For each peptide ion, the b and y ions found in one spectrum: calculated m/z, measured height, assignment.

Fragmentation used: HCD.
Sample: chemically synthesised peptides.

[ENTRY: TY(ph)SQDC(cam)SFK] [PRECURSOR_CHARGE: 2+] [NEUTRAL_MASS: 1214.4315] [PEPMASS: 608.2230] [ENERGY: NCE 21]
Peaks
147.113/8 [y_1],
294.181/4 [y_2],
345.085/77 [b_2],
381.213/6 [y_3],
432.117/9 [b_3],
541.244/15 [y_4],
557.699/4 [y_8^2+],
560.175/4 [b_4],
656.271/17 [y_5],
675.202/11 [b_5],
784.329/11 [y_6],
835.233/1 [b_6],
871.361/100 [y_7],
1069.333/1 [b_8],
1114.391/7 [y_8]
//

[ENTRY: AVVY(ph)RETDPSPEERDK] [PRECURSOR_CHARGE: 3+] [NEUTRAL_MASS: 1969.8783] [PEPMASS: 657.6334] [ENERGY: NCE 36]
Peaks
147.113/5 [y_1],
171.113/22 [b_2],
270.181/2 [b_3],
387.193/46 [y_6^2+],
418.241/6 [y_3],
430.709/8 [y_7^2+],
479.235/22 [y_8^2+],
507.718/1 [b_8^2+],
547.283/20 [y_4],
669.312/1 [b_5],
676.326/14 [y_5],
773.379/100 [y_6],
798.355/4 [b_6],
851.359/6 [y_13^2+],
860.411/23 [y_7],
899.402/4 [b_7],
900.894/16 [y_14^2+],
950.428/1 [y_15^2+],
957.464/57 [y_8],
1014.429/88 [b_8],
1072.491/3 [y_9],
1198.514/1 [b_10]
//

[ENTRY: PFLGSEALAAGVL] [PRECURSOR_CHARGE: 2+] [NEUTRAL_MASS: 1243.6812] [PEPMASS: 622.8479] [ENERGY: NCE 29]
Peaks
132.102/37 [y_1],
231.170/19 [y_2],
245.128/10 [b_2],
288.192/9 [y_3],
358.213/7 [b_3],
359.229/8 [y_4],
415.234/5 [b_4],
430.266/5 [y_5],
502.266/4 [b_5],
631.309/8 [b_6],
702.346/36 [b_7],
815.430/43 [b_8],
886.467/46 [b_9],
957.504/15 [b_10],
1014.525/100 [b_11],
1113.594/5 [b_12]
//

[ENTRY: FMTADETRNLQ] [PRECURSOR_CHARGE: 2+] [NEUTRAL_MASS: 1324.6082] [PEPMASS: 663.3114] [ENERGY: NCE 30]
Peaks
147.076/100 [y_1],
260.160/4 [y_2],
279.116/26 [b_2],
380.164/9 [b_3],
524.257/2 [y_9^2+],
530.305/5 [y_4],
533.735/1 [b_9^2+],
566.228/2 [b_5],
590.277/2 [b_10^2+],
631.352/16 [y_5],
760.395/14 [y_6],
875.422/32 [y_7],
946.459/28 [y_8],
952.419/2 [b_8],
1047.506/59 [y_9],
1066.462/5 [b_9]
//

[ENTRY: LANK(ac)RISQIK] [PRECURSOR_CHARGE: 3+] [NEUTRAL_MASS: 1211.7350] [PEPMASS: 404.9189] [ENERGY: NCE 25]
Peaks
147.113/6 [y_1],
185.128/6 [b_2],
260.197/2 [y_2],
457.793/4 [y_7^2+],
475.287/2 [y_4],
477.280/2 [b_8^2+],
514.814/62 [y_8^2+],
550.333/100 [y_9^2+],
588.372/1 [y_5],
953.553/2 [b_8]
//

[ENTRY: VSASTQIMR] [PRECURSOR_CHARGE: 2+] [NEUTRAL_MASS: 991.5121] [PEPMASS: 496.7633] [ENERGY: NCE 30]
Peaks
175.119/15 [y_1],
187.108/31 [b_2],
258.145/3 [b_3],
306.159/8 [y_2],
324.679/1 [y_5^2+],
345.177/1 [b_4],
368.195/1 [y_6^2+],
419.243/15 [y_3],
547.302/20 [y_4],
648.350/26 [y_5],
735.382/64 [y_6],
806.419/99 [y_7],
893.451/100 [y_8]
//

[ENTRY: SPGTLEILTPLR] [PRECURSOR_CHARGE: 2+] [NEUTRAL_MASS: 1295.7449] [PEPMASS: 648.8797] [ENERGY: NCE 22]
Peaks
175.119/8 [y_1],
185.092/12 [b_2],
242.114/9 [b_3],
343.161/36 [b_4],
385.256/63 [y_3],
456.245/38 [b_5],
477.803/2 [y_8^2+],
486.303/100 [y_4],
556.837/4 [y_10^2+],
585.288/35 [b_6],
599.388/72 [y_5],
605.364/45 [y_11^2+],
698.372/42 [b_7],
712.472/57 [y_6],
811.456/54 [b_8],
841.514/87 [y_7],
912.504/23 [b_9],
954.598/50 [y_8],
1055.646/10 [y_9],
1112.667/27 [y_10],
1122.641/4 [b_11]
//

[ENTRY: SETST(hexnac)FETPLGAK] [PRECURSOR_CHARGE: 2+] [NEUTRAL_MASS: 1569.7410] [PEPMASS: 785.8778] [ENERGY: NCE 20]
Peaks
147.113/8 [y_1],
217.082/62 [b_2],
275.171/23 [y_3],
318.130/33 [b_3],
405.162/10 [b_4],
485.308/68 [y_5],
586.356/78 [y_6],
677.840/7 [y_11^2+],
715.398/87 [y_7],
862.467/100 [y_8],
1166.594/8 [y_9]
//

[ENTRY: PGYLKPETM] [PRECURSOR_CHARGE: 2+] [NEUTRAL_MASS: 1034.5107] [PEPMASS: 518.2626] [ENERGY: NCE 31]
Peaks
150.058/52 [y_1],
155.081/81 [b_2],
251.106/47 [y_2],
318.145/80 [b_3],
380.149/2 [y_3],
393.213/8 [b_7^2+],
431.229/38 [b_4],
443.737/35 [b_8^2+],
477.201/100 [y_4],
559.324/26 [b_5],
605.296/45 [y_5],
656.377/3 [b_6],
718.380/34 [y_6],
785.419/19 [b_7],
881.444/36 [y_7],
886.467/19 [b_8],
938.465/86 [y_8]
//

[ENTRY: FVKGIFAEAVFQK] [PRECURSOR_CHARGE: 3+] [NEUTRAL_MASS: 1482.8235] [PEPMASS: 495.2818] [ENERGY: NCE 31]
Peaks
147.113/12 [y_1],
211.624/4 [y_3^2+],
247.144/15 [b_2],
261.158/13 [y_4^2+],
275.171/30 [y_2],
382.229/6 [b_7^2+],
422.240/91 [y_3],
432.261/12 [b_4],
446.750/13 [b_8^2+],
482.269/5 [b_9^2+],
521.308/74 [y_4],
545.345/48 [b_5],
592.345/100 [y_5],
605.337/5 [b_11^2+],
619.351/16 [y_11^2+],
692.413/43 [b_6],
721.388/58 [y_6],
763.450/36 [b_7],
792.425/32 [y_7],
892.493/16 [b_8],
939.493/5 [y_8],
963.530/11 [b_9]
//

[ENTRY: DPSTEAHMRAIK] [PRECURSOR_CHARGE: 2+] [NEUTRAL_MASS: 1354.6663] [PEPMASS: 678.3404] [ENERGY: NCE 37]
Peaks
147.113/56 [y_1],
213.087/35 [b_2],
260.197/13 [y_2],
300.119/31 [b_3],
378.221/13 [y_6^2+],
487.335/19 [y_4],
513.227/25 [b_9^2+],
528.785/21 [y_9^2+],
530.209/9 [b_5],
572.301/16 [y_10^2+],
618.376/49 [y_5],
620.827/62 [y_11^2+],
755.435/100 [y_6],
826.472/99 [y_7],
955.514/92 [y_8],
1056.562/69 [y_9],
1143.594/80 [y_10]
//

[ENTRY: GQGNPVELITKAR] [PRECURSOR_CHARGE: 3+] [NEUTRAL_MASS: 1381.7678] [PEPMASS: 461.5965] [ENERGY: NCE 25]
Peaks
175.119/1 [y_1],
186.087/26 [b_2],
243.109/3 [b_3],
246.156/2 [y_2],
294.695/1 [y_5^2+],
351.237/3 [y_6^2+],
357.152/3 [b_4],
374.251/2 [y_3],
415.758/5 [y_7^2+],
465.293/4 [y_8^2+],
475.299/11 [y_4],
513.819/100 [y_9^2+],
570.840/9 [y_10^2+],
588.383/7 [y_5],
599.351/90 [y_11^2+],
701.467/5 [y_6],
830.509/11 [y_7],
929.578/2 [y_8],
1026.631/2 [y_9]
//